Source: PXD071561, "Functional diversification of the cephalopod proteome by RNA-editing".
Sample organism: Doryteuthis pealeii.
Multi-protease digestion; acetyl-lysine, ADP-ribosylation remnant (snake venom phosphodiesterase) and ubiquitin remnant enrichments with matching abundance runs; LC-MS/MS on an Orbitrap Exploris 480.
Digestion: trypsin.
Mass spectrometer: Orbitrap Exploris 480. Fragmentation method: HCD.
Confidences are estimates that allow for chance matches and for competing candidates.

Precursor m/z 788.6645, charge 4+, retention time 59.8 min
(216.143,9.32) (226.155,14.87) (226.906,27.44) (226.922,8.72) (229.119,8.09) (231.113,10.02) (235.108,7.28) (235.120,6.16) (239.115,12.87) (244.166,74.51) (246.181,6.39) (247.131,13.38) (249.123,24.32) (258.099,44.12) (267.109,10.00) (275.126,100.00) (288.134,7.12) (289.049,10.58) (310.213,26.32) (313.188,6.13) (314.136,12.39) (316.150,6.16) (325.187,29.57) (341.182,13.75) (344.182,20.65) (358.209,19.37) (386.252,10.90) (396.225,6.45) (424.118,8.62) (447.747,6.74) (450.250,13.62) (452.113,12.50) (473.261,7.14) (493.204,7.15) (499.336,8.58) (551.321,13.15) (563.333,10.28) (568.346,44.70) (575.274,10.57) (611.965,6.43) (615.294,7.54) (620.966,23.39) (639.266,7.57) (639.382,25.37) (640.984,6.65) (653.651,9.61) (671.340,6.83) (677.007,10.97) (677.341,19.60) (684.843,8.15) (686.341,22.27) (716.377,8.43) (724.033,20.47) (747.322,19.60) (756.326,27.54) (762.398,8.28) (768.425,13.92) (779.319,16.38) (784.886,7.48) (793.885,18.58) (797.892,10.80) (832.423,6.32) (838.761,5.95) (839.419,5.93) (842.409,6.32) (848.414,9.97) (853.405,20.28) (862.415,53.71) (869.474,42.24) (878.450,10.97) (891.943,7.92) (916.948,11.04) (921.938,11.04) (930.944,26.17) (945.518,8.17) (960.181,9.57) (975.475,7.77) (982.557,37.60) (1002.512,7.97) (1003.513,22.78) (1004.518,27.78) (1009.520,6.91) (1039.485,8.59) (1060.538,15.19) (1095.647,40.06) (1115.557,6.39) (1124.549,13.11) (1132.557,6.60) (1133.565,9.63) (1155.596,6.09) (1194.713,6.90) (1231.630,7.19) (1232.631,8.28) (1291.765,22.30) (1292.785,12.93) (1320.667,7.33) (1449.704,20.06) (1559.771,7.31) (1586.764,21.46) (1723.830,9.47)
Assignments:
y2 +PK	244.166
y3 +N	358.209
y5 +PL	568.346
y6 +A	639.382
y7 +E	768.425
y8 +T	869.474
y9 +L	982.557
y10 +L	1095.647
y11 +V	1194.713
y12 +P	1291.765
b2 +HH	275.126
b11(2+)	684.843
b13(2+) +PE	797.892
b14 +E	1723.830
b14(2+)	862.415
b14(3+)	575.274
b15(2+) +H	930.944
b15(3+)	620.966
b17(3+) +PV	686.341
b18(3+) +L	724.033
b26(3+)	1002.512
y2-H2O	226.155
y3-NH3	341.182
y5-NH3	551.321
b14-H2O(2+)	853.405
b15-H2O(2+)	921.938
b19-NH3(2+)	1133.565
a2	247.131
int(TF-H2O)	231.113
int(HP)	235.120
int(HT)	239.115
int(TF)	249.123
int(EH)	267.109
int(PVL)	310.213
int(PLN)	325.187
int(LTE)	344.182
int(APLN)	396.225
int(PEEH)	493.204
Potential peptides: {"HHTFYNELRVAPEEHPVLLTEAPLNPK": "99%"}
Mods: none
Elemental formula: C144H219N39O41
Monoisotopic mass: 3150.6251 Da
Precursor error: +1.2 ppm
Share of listed intensity explained: 55%
Protein match: Beta actin (A4D0I0)
Location: 87-113